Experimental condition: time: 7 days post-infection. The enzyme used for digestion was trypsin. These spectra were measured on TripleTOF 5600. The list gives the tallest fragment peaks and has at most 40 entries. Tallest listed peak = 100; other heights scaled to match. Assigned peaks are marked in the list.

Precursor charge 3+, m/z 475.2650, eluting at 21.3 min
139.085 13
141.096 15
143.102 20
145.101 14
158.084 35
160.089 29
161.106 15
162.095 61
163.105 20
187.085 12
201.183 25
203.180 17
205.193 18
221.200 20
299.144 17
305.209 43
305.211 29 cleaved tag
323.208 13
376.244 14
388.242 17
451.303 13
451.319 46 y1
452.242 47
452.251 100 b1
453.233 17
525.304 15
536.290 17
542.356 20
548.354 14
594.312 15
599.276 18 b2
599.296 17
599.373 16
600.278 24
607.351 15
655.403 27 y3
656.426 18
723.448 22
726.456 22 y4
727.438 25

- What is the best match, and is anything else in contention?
  [+304.2054]-M[+15.9949]M[+15.9949]VAGFK[+304.2054], 99%

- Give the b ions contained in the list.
  b1 and b2.

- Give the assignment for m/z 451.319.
  Ion: y1. m/z: 451.319. Corresponds to the last residue (K), charge 1+.